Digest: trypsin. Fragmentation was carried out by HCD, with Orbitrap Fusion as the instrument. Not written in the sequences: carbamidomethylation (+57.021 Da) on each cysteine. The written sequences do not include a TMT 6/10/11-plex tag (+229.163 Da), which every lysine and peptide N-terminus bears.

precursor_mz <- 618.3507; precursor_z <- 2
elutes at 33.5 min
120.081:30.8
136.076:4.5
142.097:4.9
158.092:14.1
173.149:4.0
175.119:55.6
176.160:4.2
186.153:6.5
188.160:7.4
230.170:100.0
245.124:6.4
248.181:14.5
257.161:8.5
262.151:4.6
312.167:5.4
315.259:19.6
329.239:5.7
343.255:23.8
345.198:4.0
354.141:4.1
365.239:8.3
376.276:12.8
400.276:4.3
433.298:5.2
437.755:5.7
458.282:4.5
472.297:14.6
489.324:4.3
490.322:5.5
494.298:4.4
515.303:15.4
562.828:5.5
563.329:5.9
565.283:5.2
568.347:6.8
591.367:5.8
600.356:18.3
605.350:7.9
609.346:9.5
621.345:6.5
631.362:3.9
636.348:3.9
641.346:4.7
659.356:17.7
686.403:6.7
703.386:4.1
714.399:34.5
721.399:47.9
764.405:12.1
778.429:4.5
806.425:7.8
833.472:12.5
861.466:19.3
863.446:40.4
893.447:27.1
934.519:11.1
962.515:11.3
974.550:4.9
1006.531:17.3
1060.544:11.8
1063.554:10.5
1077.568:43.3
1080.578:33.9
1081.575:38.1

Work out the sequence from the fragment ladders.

The 2+ precursor at m/z 618.3507 corresponds to a neutral mass of 1234.687 Da.

We read the y series from the C-terminus, starting from water plus a proton (19.018):
y1 175.119: +156.101 = R
y(n) 721.399: +546.280 = residues not identified by this step
y(n) 893.447: +172.048 = a gap that fits D + G (order open)
Subtract the last y ion from the whole peptide (MH+): 342.25 = L/I with the terminal +229.16

With a proton (1.007) as the starting point, the b ladder from the N-terminus reads:
b1 343.255: +342.248 = L/I with the terminal +229.16
b2 400.276: +57.021 = G
b3 515.303: +115.027 = D
b5 659.356: +144.053 = a gap that fits G + S (order open)
b6 806.425: +147.069 = F
b7 863.446: +57.021 = G
b8 962.515: +99.069 = V
MH+ less water exceeds the last b ion by 255.17, corresponding to a gap that fits R + V (order open)

Given the precursor mass, the b ion at 962.515 and the y ion at 175.119 break bonds that are 99.07 apart: V

So far the sequence reads LGD{144.053}FGVVR, with masses in place of the unread parts. I and L are not distinguished.

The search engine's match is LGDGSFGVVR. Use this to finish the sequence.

144.053: GS, 144.053 by calculation
Peptide mass: 1234.687 Da (calculated).

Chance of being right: 0.99
Peak identities: immonium F (120.081) | y1-NH3 (158.092) | y1 (175.119) | tag ion (230.170) | y2-NH3 (257.161) | a1 (315.259) | b1 (343.255) | b2 (400.276) | b3 (515.303) | precursor-H2O++ (609.346) | a5 (631.362) | b5-H2O (641.346) | b5 (659.356) | y7-H2O (703.386) | y7 (721.399) | a6 (778.429) | b6 (806.425) | b7 (863.446) | y9 (893.447) | a8 (934.519) | b8 (962.515)